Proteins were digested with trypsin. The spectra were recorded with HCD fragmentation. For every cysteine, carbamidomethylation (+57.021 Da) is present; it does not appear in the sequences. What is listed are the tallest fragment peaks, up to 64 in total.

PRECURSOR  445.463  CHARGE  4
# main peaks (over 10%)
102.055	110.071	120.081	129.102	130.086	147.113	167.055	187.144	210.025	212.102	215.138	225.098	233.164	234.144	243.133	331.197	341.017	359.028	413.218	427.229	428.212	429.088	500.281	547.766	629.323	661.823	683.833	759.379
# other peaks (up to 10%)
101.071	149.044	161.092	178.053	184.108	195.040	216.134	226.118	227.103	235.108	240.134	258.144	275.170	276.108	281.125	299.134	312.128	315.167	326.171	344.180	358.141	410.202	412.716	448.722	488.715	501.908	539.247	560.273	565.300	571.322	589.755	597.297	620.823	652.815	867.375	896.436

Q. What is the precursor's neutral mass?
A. By the relation M = (m/z − 1.00728) × 4, M is 1777.823 Da.

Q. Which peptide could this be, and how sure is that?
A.
1. TSSHPEMLHGMAPQQK, firm, 99%

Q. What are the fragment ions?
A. 147.113 is y1; 275.170 is y2; 500.281 is y4; 571.322 is y5; 759.379 is y7; 896.436 is y8; 448.722 is y8^2; 683.833 is y12^2; 501.908 is y13^3; 539.247 is b10^2; 129.102 is y1-H2O; 130.086 is y1-NH3; 258.144 is y2-NH3; 161.092 is a2; 312.128 is internal-SSH; 358.141 is internal-PEM; 101.071 is Imm-Q; 102.055 is Imm-E; 110.071 is Imm-H

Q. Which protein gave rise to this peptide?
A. Muscular LMNA-interacting protein (MLIP, Q5VWP3), residues 197 to 212.

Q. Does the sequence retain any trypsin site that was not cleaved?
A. Count: 0.

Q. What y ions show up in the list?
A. y1, y2, y4, y5, y7, y8, y12 and y13.